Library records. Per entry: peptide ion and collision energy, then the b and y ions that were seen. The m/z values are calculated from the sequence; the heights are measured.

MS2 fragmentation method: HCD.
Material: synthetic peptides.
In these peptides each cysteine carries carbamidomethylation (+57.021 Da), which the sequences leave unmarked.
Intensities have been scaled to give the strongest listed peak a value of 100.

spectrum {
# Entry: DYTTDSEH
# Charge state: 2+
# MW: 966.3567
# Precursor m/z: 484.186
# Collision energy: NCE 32
mz|height|Annotation
156.08|100|y1
279.10|22|b2
285.12|12|y2
294.62|3|y5^2
372.15|22|y3
380.15|5|b3
487.18|27|y4
588.23|38|y5
689.27|72|y6
}

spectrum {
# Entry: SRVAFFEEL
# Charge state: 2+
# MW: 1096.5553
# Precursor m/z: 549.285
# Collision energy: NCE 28
mz|height|Annotation
132.10|33|y1
244.14|7|b2
261.14|9|y2
343.21|2|b3
354.70|3|b6^2
390.19|2|y3
414.25|11|b4
419.22|5|b7^2
483.74|3|b8^2
537.26|2|y4
561.31|38|b5
684.32|1|y5
708.38|56|b6
837.43|100|b7
966.47|70|b8
}

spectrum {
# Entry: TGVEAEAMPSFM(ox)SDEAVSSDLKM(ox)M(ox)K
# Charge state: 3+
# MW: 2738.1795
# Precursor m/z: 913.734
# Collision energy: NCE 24
mz|height|Annotation
147.11|5|y1
159.08|8|b2
258.14|26|b3
387.19|24|b4
441.18|4|y3
458.22|16|b5
587.27|17|b6
658.30|25|b7
682.36|7|y5
789.34|23|b8
810.35|5|y14^2
971.45|13|y8
975.93|100|y17^2
1041.45|31|y18^2
1076.97|22|y19^2
1141.49|24|y20^2
1177.01|13|y21^2
1241.53|9|y22^2
}

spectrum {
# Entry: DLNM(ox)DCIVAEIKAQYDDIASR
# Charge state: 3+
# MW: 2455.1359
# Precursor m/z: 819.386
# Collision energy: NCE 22
mz|height|Annotation
175.12|3|y1
229.12|36|b2
333.19|5|y3
343.16|28|b3
446.27|8|y4
490.20|26|b4
519.75|3|y9^2
561.30|9|y5
583.79|43|y10^2
605.22|11|b5
640.34|43|y11^2
676.33|12|y6
704.86|36|y12^2
740.38|100|y13^2
745.35|6|b13^2
765.25|5|b6
789.91|91|y14^2
809.38|8|b14^2
839.39|22|y7
846.45|32|y15^2
878.34|10|b7
890.92|3|b15^2
926.47|34|y16^2
967.45|11|y8
977.41|9|b8
983.98|85|y17^2
1038.49|15|y9
1048.44|6|b9
1057.50|46|y18^2
1062.48|5|b18^2
1114.52|65|y19^2
1290.57|4|b11
}

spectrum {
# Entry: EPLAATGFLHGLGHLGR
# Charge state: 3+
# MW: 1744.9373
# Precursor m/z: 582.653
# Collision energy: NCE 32
mz|height|Annotation
175.12|4|y1
227.10|4|b2
232.14|10|y2
241.65|1|y4^2
270.16|1|y5^2
340.19|1|b3
345.22|6|y3
355.21|2|y7^2
411.22|1|b4
423.74|30|y8^2
480.28|11|y9^2
482.28|5|y4
519.27|1|b10^2
539.30|17|y5
553.81|8|y10^2
582.33|34|y11^2
583.31|17|b6
632.84|67|b13^2
632.85|67|y12^2
652.39|8|y6
668.37|100|y13^2
703.89|56|y14^2
709.41|48|y7
760.43|18|y15^2
786.42|1|b16^2
808.95|1|y16^2
846.47|32|y8
959.55|9|y9
1106.62|1|y10
1163.64|3|y11
1264.67|1|b13
1264.69|1|y12
}

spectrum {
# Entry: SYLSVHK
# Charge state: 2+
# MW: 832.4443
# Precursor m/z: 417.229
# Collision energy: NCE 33
mz|height|Annotation
147.11|21|y1
251.10|49|b2
284.17|62|y2
373.71|8|y6^2
383.24|15|y3
470.27|65|y4
583.36|100|y5
746.42|7|y6
}

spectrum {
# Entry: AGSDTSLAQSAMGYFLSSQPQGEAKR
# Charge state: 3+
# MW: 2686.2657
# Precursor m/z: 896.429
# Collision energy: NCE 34
mz|height|Annotation
129.07|9|b2
175.12|34|y1
216.10|13|b3
303.21|5|y2
331.12|9|b4
374.25|11|y3
393.22|10|y7^2
432.17|7|b5
500.76|2|y9^2
503.29|4|y4
519.20|4|b6
544.28|6|y10^2
560.32|15|y5
600.82|4|y11^2
632.29|3|b7
674.35|5|y12^2
688.37|5|y6
703.33|5|b8
755.89|2|y13^2
784.40|7|y14^2
785.43|100|y7
849.92|5|y15^2
885.44|7|y16^2
913.48|14|y8
928.95|8|y17^2
992.98|7|y18^2
1000.52|26|y9
1028.50|15|y19^2
1087.55|54|y10
1128.56|5|y21^2
1200.63|28|y11
1347.70|27|y12
1510.76|6|y13
1567.79|19|y14
1698.83|7|y15
}

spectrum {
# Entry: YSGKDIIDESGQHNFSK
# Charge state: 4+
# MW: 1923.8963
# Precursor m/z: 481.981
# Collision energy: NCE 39
mz|height|Annotation
147.11|80|y1
234.14|84|y2
251.10|29|b2
302.15|7|y8^3
316.66|21|y5^2
381.21|38|y3
409.20|32|y7^2
436.22|19|b4
452.72|62|y8^2
495.26|81|y4
511.25|6|b9^2
517.24|9|y9^2
551.25|79|b5
574.75|37|y10^2
631.29|13|y11^2
632.32|100|y5
647.30|16|b12^2
664.33|74|b6
745.35|10|y13^2
817.40|47|y7
904.43|53|y8
1033.47|16|y9
1148.50|35|y10
1261.58|13|y11
}

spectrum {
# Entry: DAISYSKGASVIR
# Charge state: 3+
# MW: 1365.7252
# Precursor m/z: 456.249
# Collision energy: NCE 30
mz|height|Annotation
175.12|25|y1
187.07|23|b2
288.20|15|y2
300.16|5|b3
365.73|13|y7^2
387.19|2|b4
387.27|3|y3
409.25|25|y8^2
474.30|10|y4
490.78|23|y9^2
534.30|100|y10^2
545.34|6|y5
590.84|33|y11^2
596.81|2|b12^2
602.36|59|y6
626.36|2|y12^2
730.46|11|y7
817.49|20|y8
893.44|1|b9
980.55|2|y9
1067.58|1|y10
}

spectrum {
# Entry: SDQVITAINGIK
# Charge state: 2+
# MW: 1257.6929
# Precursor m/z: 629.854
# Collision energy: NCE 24
mz|height|Annotation
147.11|6|y1
203.07|9|b2
260.20|1|y2
317.22|4|y3
331.12|60|b3
358.72|1|y7^2
415.26|1|y8^2
430.19|67|b4
431.26|11|y4
528.82|13|y10^2
543.28|24|b5
544.35|14|y5
586.34|1|y11^2
615.38|24|y6
644.33|7|b6
715.36|4|b7
716.43|84|y7
828.45|3|b8
829.51|100|y8
928.58|31|y9
942.49|1|b9
999.51|1|b10
1056.64|3|y10
1112.59|2|b11
}

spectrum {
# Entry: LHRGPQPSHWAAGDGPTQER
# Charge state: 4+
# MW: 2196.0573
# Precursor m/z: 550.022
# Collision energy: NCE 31
mz|height|Annotation
175.12|12|y1
251.15|9|b2
304.16|12|y2
315.66|53|y5^2
337.51|8|b9^3
344.17|16|y6^2
345.20|25|b6^2
399.54|47|b10^3
401.69|2|y7^2
407.25|3|b3
423.22|69|b11^3
430.20|2|y8^2
432.22|34|y3
437.24|3|b8^2
446.90|30|b12^3
465.72|2|y9^2
465.91|10|b13^3
504.25|32|b14^3
505.77|100|b9^2
523.26|23|b15^3
533.27|64|y4
594.28|3|y11^2
598.81|16|b10^2
630.32|37|y5
634.33|35|b11^2
649.65|7|y18^3
669.84|19|b12^2
687.34|40|y6
689.38|14|b6
695.33|22|y19^3
698.36|9|b13^2
754.85|5|y14^2
755.87|32|b14^2
784.38|62|b15^2
802.37|14|y7
859.39|28|y8
873.47|3|b8
930.43|42|y9
1001.46|13|y10
1010.53|4|b9
1187.54|2|y11
}

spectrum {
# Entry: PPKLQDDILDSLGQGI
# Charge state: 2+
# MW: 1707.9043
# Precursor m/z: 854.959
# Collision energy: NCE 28
mz|height|Annotation
132.10|14|y1
189.12|20|y2
317.18|49|y3
323.21|24|b3
374.20|54|y4
436.29|8|b4
454.25|4|b8^2
487.29|26|y5
510.79|4|b9^2
564.35|13|b5
568.30|32|b10^2
574.32|26|y6
611.82|80|b11^2
668.36|34|b12^2
679.38|29|b6
689.35|16|y7
696.87|26|b13^2
760.90|98|b14^2
789.41|60|b15^2
794.40|38|b7
802.43|13|y8
806.43|10|y15^2
907.49|53|b8
1020.57|65|b9
1135.60|79|b10
1222.63|59|b11
1335.72|100|b12
1392.74|64|b13
1520.80|4|b14
}